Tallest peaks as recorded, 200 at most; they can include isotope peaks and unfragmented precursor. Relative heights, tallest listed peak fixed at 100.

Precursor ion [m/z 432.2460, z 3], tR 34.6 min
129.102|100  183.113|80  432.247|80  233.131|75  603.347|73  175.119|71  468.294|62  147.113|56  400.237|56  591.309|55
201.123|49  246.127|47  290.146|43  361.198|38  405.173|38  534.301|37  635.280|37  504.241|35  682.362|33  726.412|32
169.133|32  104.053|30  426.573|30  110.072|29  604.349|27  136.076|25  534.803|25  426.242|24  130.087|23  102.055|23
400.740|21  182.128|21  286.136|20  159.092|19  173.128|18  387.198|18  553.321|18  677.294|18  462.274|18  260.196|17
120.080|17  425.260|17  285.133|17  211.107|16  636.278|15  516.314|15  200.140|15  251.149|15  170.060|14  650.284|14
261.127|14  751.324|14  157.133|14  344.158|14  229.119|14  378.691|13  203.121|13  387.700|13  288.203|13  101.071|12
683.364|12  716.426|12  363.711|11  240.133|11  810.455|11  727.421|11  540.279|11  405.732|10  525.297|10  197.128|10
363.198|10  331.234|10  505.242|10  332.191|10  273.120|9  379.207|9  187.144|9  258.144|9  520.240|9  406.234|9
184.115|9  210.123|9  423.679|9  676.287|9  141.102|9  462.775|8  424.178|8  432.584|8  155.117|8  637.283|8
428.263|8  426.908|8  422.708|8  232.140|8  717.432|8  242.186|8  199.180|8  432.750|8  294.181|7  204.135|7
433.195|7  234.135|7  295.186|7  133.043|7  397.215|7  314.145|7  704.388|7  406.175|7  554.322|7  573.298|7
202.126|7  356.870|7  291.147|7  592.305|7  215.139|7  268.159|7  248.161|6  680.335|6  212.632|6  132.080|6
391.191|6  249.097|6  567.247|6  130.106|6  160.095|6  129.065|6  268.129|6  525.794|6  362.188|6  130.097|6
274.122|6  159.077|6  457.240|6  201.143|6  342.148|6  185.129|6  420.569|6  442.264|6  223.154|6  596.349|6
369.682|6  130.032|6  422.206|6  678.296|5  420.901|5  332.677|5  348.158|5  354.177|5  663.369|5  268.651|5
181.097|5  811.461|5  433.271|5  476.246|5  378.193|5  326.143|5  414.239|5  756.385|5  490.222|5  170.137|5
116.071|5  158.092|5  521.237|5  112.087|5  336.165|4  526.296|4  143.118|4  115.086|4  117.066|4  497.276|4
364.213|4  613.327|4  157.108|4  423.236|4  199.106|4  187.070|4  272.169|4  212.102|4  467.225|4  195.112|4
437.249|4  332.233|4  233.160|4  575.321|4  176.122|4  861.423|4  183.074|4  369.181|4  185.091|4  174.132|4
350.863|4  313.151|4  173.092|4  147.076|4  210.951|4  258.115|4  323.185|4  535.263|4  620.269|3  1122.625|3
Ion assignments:
432.247  parent 3+
175.119  y1
534.301  y9 2+
682.362  y5
426.573  parent-NH3 3+
110.072  imm. H
534.803  y9 2+ M+1
426.242  parent-H2O 3+
102.055  imm. E
553.321  y4
462.274  y7 2+
425.260  y3
211.107  b2-NH3
200.140  a2
288.203  y2
101.071  a1
683.364  y5 M+1
810.455  y6
405.732  y6 2+
525.297  y9-H2O 2+
363.198  b7-NH3 2+
406.234  y6 2+ M+1
210.123  b2-H2O
462.775  y7 2+ M+1
432.584  parent 3+ M+1
426.908  parent-NH3 3+ M+1
397.215  y6-NH3 2+
554.322  y4 M+1
268.129  b3-NH3
525.794  y9-H2O 2+ M+1
332.677  y5-H2O 2+
354.177  b4-H2O
268.651  y4-NH3 2+
811.461  y6 M+1
158.092  y1-NH3
112.087  imm. R-NH3
526.296  y9-H2O 2+ M+2
497.276  y8-NH3 2+
157.108  y1-H2O
575.321  y10-NH3 2+
176.122  y1 M+1
Likeliest peptide: QVGSLKEQHLR
Reliability: firm
Modified residues: none
Elemental formula: C55H95N19O17
Theoretical neutral mass: 1293.7153 Da
Precursor error: +0.6 ppm
Intensity explained: 23%
Backbone bonds with an ion: 8 of 10
Protein: Sarcolemmal membrane-associated protein (Slmap, Q3URD3)
Protein positions: 738-748
Taxon: Mus musculus
Residues the ladder does not order: Q1-V2, G3-S4

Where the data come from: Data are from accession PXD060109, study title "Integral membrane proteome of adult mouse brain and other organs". Organism of origin: Mus musculus. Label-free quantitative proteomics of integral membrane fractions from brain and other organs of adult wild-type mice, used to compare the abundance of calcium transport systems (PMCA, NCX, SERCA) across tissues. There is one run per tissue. Recorded for this sample: genotype: wild type; material: intestine; extract: integral membrane fraction (carbonate-extracted); time: adult. The sample was digested using trypsin.